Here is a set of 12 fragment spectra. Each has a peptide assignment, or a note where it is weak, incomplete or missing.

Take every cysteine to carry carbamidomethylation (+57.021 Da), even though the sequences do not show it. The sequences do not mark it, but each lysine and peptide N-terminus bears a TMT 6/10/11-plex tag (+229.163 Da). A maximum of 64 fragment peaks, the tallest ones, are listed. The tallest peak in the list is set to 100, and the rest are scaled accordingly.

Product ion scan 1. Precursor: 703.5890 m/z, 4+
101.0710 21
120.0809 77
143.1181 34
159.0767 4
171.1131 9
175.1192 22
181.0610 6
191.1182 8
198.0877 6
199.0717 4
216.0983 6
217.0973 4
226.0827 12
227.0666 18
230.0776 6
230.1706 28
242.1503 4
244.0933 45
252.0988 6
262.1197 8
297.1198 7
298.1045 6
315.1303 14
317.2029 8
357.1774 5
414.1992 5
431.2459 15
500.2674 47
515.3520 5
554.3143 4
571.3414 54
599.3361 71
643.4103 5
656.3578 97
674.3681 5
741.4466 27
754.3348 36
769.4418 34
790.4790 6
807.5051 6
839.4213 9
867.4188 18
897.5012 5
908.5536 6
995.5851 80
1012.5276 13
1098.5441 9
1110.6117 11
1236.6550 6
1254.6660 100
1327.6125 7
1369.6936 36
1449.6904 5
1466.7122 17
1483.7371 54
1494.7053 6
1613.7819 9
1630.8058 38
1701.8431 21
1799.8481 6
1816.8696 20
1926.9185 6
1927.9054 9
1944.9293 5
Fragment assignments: 101.0710 imm(Q), 120.0809 imm(F), 143.1181 GI-CO internal, 171.1131 GI internal, 175.1192 y1, 216.0983 QD-CO internal, 230.0776 ND internal, 230.1706 intact tag, 242.1503 IQ internal, 244.0933 QD internal, 262.1197 FN internal, 315.1303 QDA internal, 317.2029 b1, 357.1774 IQD internal, 414.1992 GIQD internal, 431.2459 b2, 500.2674 b3-H3PO4, 515.3520 y2-NH3, 643.4103 y3-NH3, 656.3578 b5-H3PO4, 754.3348 b5, 769.4418 b6-H3PO4, 790.4790 y4-NH3, 807.5051 y4, 839.4213 a6, 867.4188 b6, 897.5012 b7-H3PO4, 908.5536 y5, 995.5851 y6, 1012.5276 b8-H3PO4, 1098.5441 y18-H2O²⁺, 1110.6117 y7, 1236.6550 y9-H2O, 1254.6660 y9, 1369.6936 y10, 1466.7122 y11-NH3, 1483.7371 y11, 1613.7819 y12-NH3, 1630.8058 y12, 1701.8431 y13, 1799.8481 y14-NH3, 1816.8696 y14, 1926.9185 y15-H2O, 1927.9054 y15-NH3, 1944.9293 y15
Best candidate: SNS[+79.9663]VGIQDAFNDGSDSTFQKR (98%)
Modified residues: phosphorylation on S3
Precursor mass error: -0.3 ppm

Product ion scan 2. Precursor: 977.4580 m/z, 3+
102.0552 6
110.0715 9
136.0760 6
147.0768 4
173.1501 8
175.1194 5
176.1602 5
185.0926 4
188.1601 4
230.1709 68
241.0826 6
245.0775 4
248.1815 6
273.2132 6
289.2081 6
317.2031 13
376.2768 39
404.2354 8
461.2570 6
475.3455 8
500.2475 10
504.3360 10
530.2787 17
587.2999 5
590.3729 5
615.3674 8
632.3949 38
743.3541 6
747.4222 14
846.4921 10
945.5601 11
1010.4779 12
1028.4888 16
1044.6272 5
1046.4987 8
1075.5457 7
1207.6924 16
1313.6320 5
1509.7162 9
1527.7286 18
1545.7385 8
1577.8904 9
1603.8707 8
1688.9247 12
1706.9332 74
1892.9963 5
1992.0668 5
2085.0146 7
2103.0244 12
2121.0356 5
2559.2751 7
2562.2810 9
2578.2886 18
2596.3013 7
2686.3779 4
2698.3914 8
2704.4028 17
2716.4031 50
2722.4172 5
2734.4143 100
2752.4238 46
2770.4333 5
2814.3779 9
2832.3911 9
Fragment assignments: 102.0552 imm(E), 136.0760 imm(Y), 230.1709 intact tag, 289.2081 a1, 317.2031 b1, 376.2768 y1, 404.2354 b2, 461.2570 b3, 500.2475 DERV internal, 504.3360 y2, 530.2787 b4-H3PO4, 587.2999 b5-H3PO4, 615.3674 y3-NH3, 632.3949 y3, 747.4222 y4, 846.4921 y5, 945.5601 y6, 1044.6272 y7, 1207.6924 y8, 1577.8904 y11, 1688.9247 y12-H2O, 1706.9332 y12, 1892.9963 y14, 1992.0668 y15
Best candidate: SSGS[+79.9663]GS[+79.9663]SVADERVDYVVVDQQK (45%); alternatively SSGS[+79.9663]GSS[+79.9663]VADERVDYVVVDQQK (40%); alternatively SSGSGS[+79.9663]S[+79.9663]VADERVDYVVVDQQK (10%)
The fragments leave the site open.

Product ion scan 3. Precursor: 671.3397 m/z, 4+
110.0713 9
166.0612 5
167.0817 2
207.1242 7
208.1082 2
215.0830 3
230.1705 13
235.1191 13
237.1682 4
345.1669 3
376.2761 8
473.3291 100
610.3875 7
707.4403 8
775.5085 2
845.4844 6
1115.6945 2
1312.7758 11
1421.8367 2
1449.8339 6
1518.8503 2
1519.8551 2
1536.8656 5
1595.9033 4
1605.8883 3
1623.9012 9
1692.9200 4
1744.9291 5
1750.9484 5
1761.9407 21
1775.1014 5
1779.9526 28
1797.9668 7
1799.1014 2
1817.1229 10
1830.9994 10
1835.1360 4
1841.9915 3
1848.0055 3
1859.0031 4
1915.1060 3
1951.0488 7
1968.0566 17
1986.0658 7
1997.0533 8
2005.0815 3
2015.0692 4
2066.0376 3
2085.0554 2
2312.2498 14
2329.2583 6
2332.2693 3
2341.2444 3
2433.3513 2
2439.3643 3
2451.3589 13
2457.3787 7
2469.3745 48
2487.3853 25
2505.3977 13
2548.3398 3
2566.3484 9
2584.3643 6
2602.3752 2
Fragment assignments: 110.0713 imm(H), 230.1705 intact tag, 237.1682 y2²⁺, 376.2761 y1, 473.3291 y2, 610.3875 y3, 707.4403 y4, 775.5085 b3, 1115.6945 b6, 1312.7758 b8-H3PO4, 1449.8339 b9-H3PO4, 1536.8656 b10-H3PO4, 1623.9012 b11-H3PO4
Best candidate: SKTPSRQS[+79.9663]HSSSS[+79.9663]PHPK (45%); alternatively SKTPSRQSHS[+79.9663]SSS[+79.9663]PHPK (15%); alternatively SKTPSRQS[+79.9663]HSSS[+79.9663]SPHPK (10%); alternatively SKTPSRQSHSS[+79.9663]SS[+79.9663]PHPK (5%)
The fragments leave the site open.

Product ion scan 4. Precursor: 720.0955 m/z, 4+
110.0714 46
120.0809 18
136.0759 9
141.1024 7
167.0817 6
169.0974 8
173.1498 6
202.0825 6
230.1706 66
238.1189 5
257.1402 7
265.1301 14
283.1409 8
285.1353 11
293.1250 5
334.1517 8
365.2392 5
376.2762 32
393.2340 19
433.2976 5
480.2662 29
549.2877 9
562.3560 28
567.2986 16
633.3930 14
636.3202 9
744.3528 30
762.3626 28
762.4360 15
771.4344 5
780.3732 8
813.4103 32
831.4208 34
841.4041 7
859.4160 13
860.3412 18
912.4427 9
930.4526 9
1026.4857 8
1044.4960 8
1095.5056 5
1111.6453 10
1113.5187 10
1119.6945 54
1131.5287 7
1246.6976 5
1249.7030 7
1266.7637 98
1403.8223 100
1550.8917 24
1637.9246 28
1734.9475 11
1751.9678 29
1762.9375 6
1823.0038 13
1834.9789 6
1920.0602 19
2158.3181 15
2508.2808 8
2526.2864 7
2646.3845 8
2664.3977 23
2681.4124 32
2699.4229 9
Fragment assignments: 110.0714 imm(H), 120.0809 imm(F), 136.0759 imm(Y), 141.1024 PA-CO internal, 169.0974 PA internal, 202.0825 NS internal, 230.1706 intact tag, 257.1402 FH-CO internal, 283.1409 PAN internal, 285.1353 FH internal, 365.2392 a1, 376.2762 y1, 393.2340 b1, 480.2662 b2, 549.2877 b3-H2O, 562.3560 y2, 567.2986 b3, 633.3930 y3, 636.3202 b4-H3PO4, 762.4360 y4, 771.4344 HFKE internal, 860.3412 b6-H3PO4, 1119.6945 y5, 1266.7637 y6, 1403.8223 y7, 1550.8917 y8, 1637.9246 y9, 1734.9475 y10-NH3, 1751.9678 y10, 1823.0038 y11, 1920.0602 y12
Best candidate: YSSS[+79.9663]GS[+79.9663]PANSFHFKEAWK (80%); alternatively YSSS[+79.9663]GSPANS[+79.9663]FHFKEAWK (5%); alternatively YSSSGS[+79.9663]PANS[+79.9663]FHFKEAWK (5%); alternatively YSS[+79.9663]SGS[+79.9663]PANSFHFKEAWK (5%)
The fragments leave the site open.

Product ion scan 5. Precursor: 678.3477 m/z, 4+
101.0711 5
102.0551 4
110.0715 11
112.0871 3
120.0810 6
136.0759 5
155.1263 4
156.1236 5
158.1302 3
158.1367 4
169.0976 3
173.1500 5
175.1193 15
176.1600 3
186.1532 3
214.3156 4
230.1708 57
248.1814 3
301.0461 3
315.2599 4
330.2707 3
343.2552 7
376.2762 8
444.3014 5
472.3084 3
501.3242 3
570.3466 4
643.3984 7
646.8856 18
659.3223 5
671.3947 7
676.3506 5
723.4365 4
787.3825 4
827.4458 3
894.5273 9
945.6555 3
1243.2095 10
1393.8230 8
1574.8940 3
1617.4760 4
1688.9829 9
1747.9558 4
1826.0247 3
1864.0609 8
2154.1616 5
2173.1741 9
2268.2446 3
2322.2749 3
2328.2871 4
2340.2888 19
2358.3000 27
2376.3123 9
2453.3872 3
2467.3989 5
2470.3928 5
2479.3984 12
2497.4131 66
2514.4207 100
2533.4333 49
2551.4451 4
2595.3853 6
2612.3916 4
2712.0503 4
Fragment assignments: 101.0711 imm(Q), 112.0871 imm(R-NH3), 175.1193 y1, 230.1708 intact tag, 315.2599 a1, 343.2552 b1, 444.3014 b2, 501.3242 b3, 570.3466 b4-H3PO4, 659.3223 y6-NH3, 671.3947 b5-H3PO4, 676.3506 y6, 787.3825 y7-NH3, 1574.8940 y12
Best candidate: LTGS[+79.9663]TS[+79.9663]SLNKLSVQSSGNRR (30%); alternatively LTGS[+79.9663]TSS[+79.9663]LNKLSVQSSGNRR (30%); alternatively LTGS[+79.9663]TSSLNKLS[+79.9663]VQSSGNRR (5%); alternatively LTGSTS[+79.9663]S[+79.9663]LNKLSVQSSGNRR (5%)
The fragments leave the site open.

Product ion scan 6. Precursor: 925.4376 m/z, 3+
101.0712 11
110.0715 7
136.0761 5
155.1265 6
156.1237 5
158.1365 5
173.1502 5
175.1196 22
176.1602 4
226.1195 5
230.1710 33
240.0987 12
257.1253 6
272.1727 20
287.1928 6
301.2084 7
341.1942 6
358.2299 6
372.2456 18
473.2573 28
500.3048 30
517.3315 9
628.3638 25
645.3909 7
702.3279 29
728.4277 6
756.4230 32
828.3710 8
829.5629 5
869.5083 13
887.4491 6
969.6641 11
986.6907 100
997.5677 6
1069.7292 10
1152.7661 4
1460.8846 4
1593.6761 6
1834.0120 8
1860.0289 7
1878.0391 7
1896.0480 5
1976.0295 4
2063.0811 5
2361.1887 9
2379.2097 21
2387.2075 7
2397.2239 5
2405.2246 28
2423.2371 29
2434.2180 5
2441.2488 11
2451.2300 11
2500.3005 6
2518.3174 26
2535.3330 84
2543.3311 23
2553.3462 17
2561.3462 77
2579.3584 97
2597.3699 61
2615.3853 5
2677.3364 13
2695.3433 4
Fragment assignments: 136.0761 imm(Y), 175.1196 y1, 230.1710 intact tag, 287.1928 b1, 358.2299 b2, 473.2573 b3, 702.3279 b5, 828.3710 b7-H3PO4, 969.6641 y4-NH3, 986.6907 y4, 1069.7292 y5-H3PO4
Best candidate: GADNDGS[+79.9663]GSESGYTT[+79.9663]PKKR (40%); alternatively GADNDGSGS[+79.9663]ESGYTT[+79.9663]PKKR (20%); alternatively GADNDGSGSES[+79.9663]GYTT[+79.9663]PKKR (10%); alternatively GADNDGSGSESGYT[+79.9663]T[+79.9663]PKKR (5%)
The fragments leave the site open.

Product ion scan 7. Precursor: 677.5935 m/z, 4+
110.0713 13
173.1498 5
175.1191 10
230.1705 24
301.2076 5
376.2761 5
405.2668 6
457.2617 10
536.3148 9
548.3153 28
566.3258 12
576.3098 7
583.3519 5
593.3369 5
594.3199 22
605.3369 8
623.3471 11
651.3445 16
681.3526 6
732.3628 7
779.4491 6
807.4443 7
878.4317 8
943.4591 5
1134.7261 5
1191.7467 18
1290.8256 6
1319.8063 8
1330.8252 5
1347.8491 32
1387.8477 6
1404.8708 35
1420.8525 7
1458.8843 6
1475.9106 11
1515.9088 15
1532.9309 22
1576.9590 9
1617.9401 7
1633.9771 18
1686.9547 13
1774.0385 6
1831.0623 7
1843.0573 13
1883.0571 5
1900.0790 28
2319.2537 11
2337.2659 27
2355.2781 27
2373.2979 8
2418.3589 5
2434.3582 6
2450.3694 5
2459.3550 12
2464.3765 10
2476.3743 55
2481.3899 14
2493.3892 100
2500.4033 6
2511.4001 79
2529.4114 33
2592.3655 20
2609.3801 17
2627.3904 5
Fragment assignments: 110.0713 imm(H), 230.1705 intact tag, 376.2761 y1, 583.3519 b4-H2O, 807.4443 b6-H2O, 1134.7261 y7, 1191.7467 y8, 1319.8063 y9, 1420.8525 y10, 1617.9401 y12-H3PO4
Best candidate: GRASSHS[+79.9663]S[+79.9663]QTQGGGSVTKK (20%); alternatively GRAS[+79.9663]SHS[+79.9663]SQTQGGGSVTKK (15%); alternatively GRASS[+79.9663]HS[+79.9663]SQTQGGGSVTKK (15%); alternatively GRASS[+79.9663]HSS[+79.9663]QTQGGGSVTKK (15%)
The fragments leave the site open.

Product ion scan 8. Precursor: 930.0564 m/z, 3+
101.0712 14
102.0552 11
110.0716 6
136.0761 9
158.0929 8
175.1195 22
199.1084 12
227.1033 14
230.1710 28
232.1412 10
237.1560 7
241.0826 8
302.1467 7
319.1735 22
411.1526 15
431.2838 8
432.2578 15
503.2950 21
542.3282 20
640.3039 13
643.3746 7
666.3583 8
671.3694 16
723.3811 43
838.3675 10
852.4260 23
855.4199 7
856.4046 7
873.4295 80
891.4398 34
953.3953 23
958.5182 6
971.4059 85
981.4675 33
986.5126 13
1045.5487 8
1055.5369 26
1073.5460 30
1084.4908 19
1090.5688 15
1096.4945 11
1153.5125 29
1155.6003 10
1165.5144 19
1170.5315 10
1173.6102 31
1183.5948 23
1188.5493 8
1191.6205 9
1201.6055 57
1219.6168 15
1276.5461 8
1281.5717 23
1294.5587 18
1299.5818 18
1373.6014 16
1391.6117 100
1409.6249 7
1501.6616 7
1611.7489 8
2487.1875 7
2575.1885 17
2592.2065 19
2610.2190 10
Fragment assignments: 101.0712 imm(Q), 102.0552 imm(E), 136.0761 imm(Y), 158.0929 y1-NH3, 175.1195 y1, 199.1084 PE-CO internal, 227.1033 PE internal, 230.1710 intact tag, 232.1412 y2, 237.1560 b2²⁺, 302.1467 y3-NH3, 319.1735 y3, 432.2578 y4, 503.2950 y5, 542.3282 b3-H3PO4, 640.3039 b3, 666.3583 y6, 671.3694 b4-H3PO4, 723.3811 y7, 838.3675 b5-H2O, 852.4260 y8, 873.4295 b6-H3PO4, 953.3953 b6-H2O, 971.4059 b6, 981.4675 y9, 986.5126 b7-H3PO4, 1073.5460 b8-H3PO4, 1084.4908 b7, 1096.4945 y10, 1153.5125 b8-H2O, 1165.5144 y11-H3PO4, 1201.6055 b9-H3PO4, 1281.5717 b9-H2O, 1294.5587 y12-H3PO4, 1299.5818 b9, 1391.6117 y13-H3PO4
Best candidate: SRS[+79.9663]ESDLSQPES[+79.9663]DEEGYALSGR (95%)
Modified residues: phosphorylation on S3 and phosphorylation on S12
Precursor mass error: -0.1 ppm

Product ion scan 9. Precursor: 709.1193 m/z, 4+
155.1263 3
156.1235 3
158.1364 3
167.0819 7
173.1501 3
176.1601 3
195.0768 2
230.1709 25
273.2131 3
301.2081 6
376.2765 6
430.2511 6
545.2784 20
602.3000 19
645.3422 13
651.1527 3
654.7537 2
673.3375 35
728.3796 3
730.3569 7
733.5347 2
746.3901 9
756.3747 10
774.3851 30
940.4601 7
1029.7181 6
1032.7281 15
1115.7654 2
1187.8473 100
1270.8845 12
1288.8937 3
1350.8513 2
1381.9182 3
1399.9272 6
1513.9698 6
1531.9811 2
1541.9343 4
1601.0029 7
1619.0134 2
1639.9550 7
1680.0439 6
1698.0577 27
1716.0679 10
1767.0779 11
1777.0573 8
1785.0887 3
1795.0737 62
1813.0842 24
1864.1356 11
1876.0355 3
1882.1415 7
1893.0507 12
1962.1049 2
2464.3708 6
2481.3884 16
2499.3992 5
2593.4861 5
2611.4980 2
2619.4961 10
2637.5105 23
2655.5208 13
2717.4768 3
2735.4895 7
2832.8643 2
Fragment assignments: 230.1709 intact tag, 273.2131 a1, 301.2081 b1, 376.2765 y1, 430.2511 b2, 545.2784 b3, 602.3000 b4, 645.3422 a5, 673.3375 b5, 733.5347 y2, 746.3901 a6, 756.3747 b6-H2O, 774.3851 b6, 940.4601 b8-H3PO4, 1187.8473 y4, 1270.8845 y5-H3PO4, 1350.8513 y5-H2O, 1399.9272 y6-H3PO4, 1513.9698 y7-H3PO4, 1601.0029 y8-H3PO4, 1698.0577 y9-H3PO4, 1962.1049 y11-H3PO4
Best candidate: AEDGATPS[+79.9663]PSNET[+79.9663]PKKK (55%); alternatively AEDGATPS[+79.9663]PS[+79.9663]NETPKKK (35%)
The fragments leave the site open.

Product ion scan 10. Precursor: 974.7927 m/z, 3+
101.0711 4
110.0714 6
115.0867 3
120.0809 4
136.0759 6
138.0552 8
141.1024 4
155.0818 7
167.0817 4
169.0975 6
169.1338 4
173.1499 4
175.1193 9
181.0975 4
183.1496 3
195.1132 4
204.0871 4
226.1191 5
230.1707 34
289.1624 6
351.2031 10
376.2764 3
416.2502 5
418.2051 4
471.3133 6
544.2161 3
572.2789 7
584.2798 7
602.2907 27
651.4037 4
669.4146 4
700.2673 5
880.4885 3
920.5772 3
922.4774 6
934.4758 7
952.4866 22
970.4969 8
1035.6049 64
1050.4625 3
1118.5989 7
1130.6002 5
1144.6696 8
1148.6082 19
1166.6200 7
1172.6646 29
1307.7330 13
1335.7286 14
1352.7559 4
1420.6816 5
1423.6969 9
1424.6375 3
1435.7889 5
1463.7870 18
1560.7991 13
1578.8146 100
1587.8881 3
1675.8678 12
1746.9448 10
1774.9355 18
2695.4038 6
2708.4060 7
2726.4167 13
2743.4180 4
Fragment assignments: 101.0711 imm(Q), 110.0714 imm(H), 120.0809 imm(F), 136.0759 imm(Y), 155.0818 PG internal, 175.1193 y1, 230.1707 intact tag, 351.2031 PVPG internal, 416.2502 b1, 418.2051 y4-H3PO4, 544.2161 DHYQ internal, 602.2907 y6-H3PO4, 700.2673 y6, 920.5772 b3, 1035.6049 b4, 1050.4625 y10-H3PO4, 1144.6696 a5, 1172.6646 b5, 1307.7330 a6, 1335.7286 b6, 1435.7889 a7, 1463.7870 b7, 1560.7991 b8-H2O, 1578.8146 b8, 1675.8678 b9, 1746.9448 a10, 1774.9355 b10
Best candidate: WFKDHYQDPVPGIT[+79.9663]PSS[+79.9663]SSR (35%); alternatively WFKDHYQDPVPGIT[+79.9663]PSSS[+79.9663]SR (25%); alternatively WFKDHYQDPVPGIT[+79.9663]PSSSS[+79.9663]R (25%); alternatively WFKDHYQDPVPGIT[+79.9663]PS[+79.9663]SSSR (10%)
The fragments leave the site open.

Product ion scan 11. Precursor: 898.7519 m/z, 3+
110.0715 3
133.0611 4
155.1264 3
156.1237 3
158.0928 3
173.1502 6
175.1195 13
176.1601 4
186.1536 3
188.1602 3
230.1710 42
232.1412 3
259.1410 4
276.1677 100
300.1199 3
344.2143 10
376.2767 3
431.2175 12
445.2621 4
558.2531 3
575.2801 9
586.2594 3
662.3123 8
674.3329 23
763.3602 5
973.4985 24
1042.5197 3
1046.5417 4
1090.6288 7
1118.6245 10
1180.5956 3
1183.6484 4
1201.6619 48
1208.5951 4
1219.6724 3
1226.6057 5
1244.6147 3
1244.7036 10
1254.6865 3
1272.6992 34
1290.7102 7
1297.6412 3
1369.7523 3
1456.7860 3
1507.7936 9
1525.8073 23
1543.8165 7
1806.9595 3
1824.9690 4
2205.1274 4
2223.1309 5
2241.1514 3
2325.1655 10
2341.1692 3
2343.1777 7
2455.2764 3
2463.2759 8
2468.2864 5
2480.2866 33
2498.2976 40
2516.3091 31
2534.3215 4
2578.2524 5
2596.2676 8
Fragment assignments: 158.0928 y1-NH3, 175.1195 y1, 230.1710 intact tag, 259.1410 y2-NH3, 276.1677 y2, 300.1199 PSD internal, 344.2143 b1, 445.2621 b2, 558.2531 y5-NH3, 575.2801 y5, 662.3123 y6, 674.3329 b5, 763.3602 y7, 973.4985 y9, 1042.5197 y10-H3PO4, 1090.6288 a7, 1118.6245 b7, 1201.6619 b8-H3PO4, 1226.6057 y12-H3PO4, 1272.6992 b9-H3PO4, 1297.6412 y13-H3PO4, 1369.7523 b10-H3PO4, 1456.7860 b11-H3PO4
Best candidate: NTGGDSKT[+79.9663]APSS[+79.9663]PLTSPSDTR (65%); alternatively NTGGDSKTAPS[+79.9663]S[+79.9663]PLTSPSDTR (30%); alternatively NTGGDS[+79.9663]KTAPSS[+79.9663]PLTSPSDTR (5%)
The fragments leave the site open.

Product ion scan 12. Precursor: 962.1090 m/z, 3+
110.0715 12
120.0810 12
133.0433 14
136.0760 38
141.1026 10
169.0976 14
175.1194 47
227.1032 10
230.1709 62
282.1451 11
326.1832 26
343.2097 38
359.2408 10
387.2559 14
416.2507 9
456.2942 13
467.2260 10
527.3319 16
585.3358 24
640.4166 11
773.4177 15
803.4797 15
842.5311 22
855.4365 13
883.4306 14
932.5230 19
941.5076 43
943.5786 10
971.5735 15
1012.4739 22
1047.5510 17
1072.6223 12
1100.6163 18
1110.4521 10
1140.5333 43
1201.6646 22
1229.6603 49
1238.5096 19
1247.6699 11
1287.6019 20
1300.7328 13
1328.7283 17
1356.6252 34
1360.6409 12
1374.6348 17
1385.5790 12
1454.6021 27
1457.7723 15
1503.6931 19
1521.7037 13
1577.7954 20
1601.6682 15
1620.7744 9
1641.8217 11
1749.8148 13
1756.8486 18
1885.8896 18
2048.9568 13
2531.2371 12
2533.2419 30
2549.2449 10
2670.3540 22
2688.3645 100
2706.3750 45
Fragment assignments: 136.0760 imm(Y), 175.1194 y1, 230.1709 intact tag, 326.1832 y3-NH3, 343.2097 y3, 387.2559 b2²⁺, 416.2507 b1, 456.2942 y4, 527.3319 y5, 640.4166 y6, 803.4797 y7, 842.5311 b3-H3PO4, 932.5230 y8, 971.5735 b4-H3PO4, 1047.5510 y9, 1100.6163 b5-H3PO4, 1229.6603 b6-H3PO4, 1328.7283 b7-H3PO4, 1360.6409 y12-H3PO4, 1457.7723 b8-H3PO4
Best candidate: WKS[+79.9663]EEEVES[+79.9663]DDEYLALPAR (99%)
Modified residues: phosphorylation on S3 and phosphorylation on S9
Precursor mass error: +1.0 ppm

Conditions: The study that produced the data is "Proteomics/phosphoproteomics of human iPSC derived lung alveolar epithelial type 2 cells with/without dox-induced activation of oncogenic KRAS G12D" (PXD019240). Organism of origin: Homo sapiens. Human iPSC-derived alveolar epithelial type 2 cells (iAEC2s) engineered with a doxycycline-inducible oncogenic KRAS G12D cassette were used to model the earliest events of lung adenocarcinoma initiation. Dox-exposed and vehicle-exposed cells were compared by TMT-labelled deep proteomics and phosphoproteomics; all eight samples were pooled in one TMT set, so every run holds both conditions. Proteolysis was carried out with trypsin. MS/MS acquired on Q Exactive HF-X. These are deconvoluted peaks, so an ion of higher charge, the precursor included, can appear at its 1+ m/z.